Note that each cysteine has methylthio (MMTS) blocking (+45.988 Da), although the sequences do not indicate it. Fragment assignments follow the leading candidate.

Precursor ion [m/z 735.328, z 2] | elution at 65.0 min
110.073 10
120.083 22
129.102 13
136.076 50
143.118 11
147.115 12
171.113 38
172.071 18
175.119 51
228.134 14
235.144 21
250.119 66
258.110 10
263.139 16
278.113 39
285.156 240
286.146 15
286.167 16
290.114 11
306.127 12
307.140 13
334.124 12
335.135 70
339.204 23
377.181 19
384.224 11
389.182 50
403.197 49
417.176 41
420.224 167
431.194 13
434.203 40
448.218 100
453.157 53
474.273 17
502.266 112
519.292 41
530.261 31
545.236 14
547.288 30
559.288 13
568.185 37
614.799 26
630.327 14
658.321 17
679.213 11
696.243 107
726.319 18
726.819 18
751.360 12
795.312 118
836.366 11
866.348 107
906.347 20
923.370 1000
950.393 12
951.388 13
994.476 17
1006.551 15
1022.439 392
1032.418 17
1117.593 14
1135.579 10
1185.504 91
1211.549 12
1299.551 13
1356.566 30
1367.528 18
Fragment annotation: 136.076 = Y immonium; 143.118 = a2; 171.113 = b2; 172.071 = GN internal; 175.119 = y1; 228.134 = VQ internal; 235.144 = YV-CO internal; 250.119 = NY-CO internal; 263.139 = YV internal; 278.113 = NY internal; 285.156 = b3; 335.135 = GNY internal; 377.181 = NYV internal; 420.224 = a4; 431.194 = b4-NH3; 434.203 = GNYV internal; 448.218 = b4; 453.157 = y3; 519.292 = a5; 530.261 = b5-NH3; 547.288 = b5; 568.185 = y4; 658.321 = b7-NH3; 679.213 = y5-NH3; 696.243 = y5; 726.319 = p-H2O++; 726.819 = p-NH3++; 795.312 = y6; 866.348 = y7; 906.347 = y8-NH3; 923.370 = y8; 1022.439 = y9; 1185.504 = y10; 1299.551 = y11; 1356.566 = y12
Putative peptide: LGNYVGAVQDCER
Confidence: 0.99
Formula: C60H96N18O21S2
Share of listed intensity explained: 82%
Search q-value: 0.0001
From protein: Small glutamine-rich tetratricopeptide repeat-containing protein alpha (Sgta, O70593)
Neutral mass: 1468.641 Da
Order not fixed by the main ion series: C11-E12

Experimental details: Organism of origin: Rattus norvegicus. Recorded for this sample: strain: BXH6 recombinant inbred; material: liver; genotype: Tuft1 nonsense mutant. The peptides come from proteins digested with trypsin. MS2 spectra: HCD, acquired on Orbitrap Exploris 480.